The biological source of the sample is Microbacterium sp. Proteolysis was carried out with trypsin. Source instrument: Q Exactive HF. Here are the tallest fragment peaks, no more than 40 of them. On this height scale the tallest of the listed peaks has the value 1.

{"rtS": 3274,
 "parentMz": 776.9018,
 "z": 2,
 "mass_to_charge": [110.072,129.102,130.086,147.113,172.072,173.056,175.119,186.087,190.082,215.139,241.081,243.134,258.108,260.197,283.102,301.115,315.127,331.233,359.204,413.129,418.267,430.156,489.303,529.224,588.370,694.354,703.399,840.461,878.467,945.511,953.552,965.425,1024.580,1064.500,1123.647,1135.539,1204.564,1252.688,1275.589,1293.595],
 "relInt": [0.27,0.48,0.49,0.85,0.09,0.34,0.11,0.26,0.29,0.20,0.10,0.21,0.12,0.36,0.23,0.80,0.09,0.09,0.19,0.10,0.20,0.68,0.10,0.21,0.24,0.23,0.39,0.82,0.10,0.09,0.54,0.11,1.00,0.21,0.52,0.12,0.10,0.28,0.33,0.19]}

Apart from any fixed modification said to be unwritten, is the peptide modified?
The answer is no.

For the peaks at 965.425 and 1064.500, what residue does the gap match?
The match is valine (V): gap 99.075, residue mass 99.068.

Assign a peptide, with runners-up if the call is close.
{"DGQEVALHDVASAIK": "near certain, 99%"}

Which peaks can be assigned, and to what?
110.072 imm. H | 129.102 y1-18 | 130.086 y1-17 | 147.113 y1 | 173.056 b2 | 186.087 int. GQ | 258.108 int. QE | 260.197 y2 | 283.102 b3-18 | 301.115 b3 | 315.127 int. GQE | 331.233 y3 | 413.129 b4-17 | 418.267 y4 | 430.156 b4 | 489.303 y5 | 529.224 b5 | 588.370 y6 | 703.399 y7 | 840.461 y8 | 965.425 b9 | 1024.580 y10 | 1064.500 b10 | 1123.647 y11 | 1135.539 b11 | 1204.564 b12-18 | 1252.688 y12 | 1275.589 b13-18 | 1293.595 b13

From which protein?
Xylose ABC transporter ATP-binding protein (MLI01_25320, A0A4Y4BC41, Microbacterium maritypicum), residues 335 to 349 (other genes whose proteins hold it: 2).